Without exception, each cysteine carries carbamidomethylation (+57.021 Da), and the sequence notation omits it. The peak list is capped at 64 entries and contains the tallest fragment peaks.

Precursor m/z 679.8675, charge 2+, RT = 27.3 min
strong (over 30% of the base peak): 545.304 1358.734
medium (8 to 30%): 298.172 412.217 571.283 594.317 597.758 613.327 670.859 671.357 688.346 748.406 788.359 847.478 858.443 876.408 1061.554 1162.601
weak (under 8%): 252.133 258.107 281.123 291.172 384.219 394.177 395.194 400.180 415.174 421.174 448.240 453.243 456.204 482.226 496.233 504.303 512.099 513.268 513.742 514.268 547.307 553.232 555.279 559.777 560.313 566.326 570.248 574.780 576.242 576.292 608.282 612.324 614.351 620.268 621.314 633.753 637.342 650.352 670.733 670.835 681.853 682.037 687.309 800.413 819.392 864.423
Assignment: PVTNTVTTPPGFK, very strong
Elemental formula: C62H99N15O19; Calculated mass: 1357.7242 Da; Precursor mass error: -2.7 ppm; Protein's organism: Caulobacter vibrioides; Precursor neutral mass: 1357.720 Da; Termini: one end was not made by the enzyme
Annotation:
| m/z | ion |
|---|---|
| 545.30 | y(5) |
| 671.36 | precursor-NH3++ |
| 1162.60 | y(11) |
| 670.86 | precursor-H2O++ |
| 1061.55 | y(10) |
| 412.22 | b(4) |
| 594.32 | b(6)-H2O |
| 298.17 | b(3) |
| 496.23 | b(5)-NH3 |
| 384.22 | a(4) |
| 513.27 | b(5) |
| 612.32 | b(6) |
| 395.19 | b(4)-NH3 |
| 252.13 | int PPG |

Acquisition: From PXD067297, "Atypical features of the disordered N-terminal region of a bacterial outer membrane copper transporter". The biological source of the sample is Caulobacter vibrioides NA1000. Recorded for this sample: strain: NA1000; medium: PYE. The protein sample was treated with trypsin for digestion. Mass spectrometer: timsTOF Pro.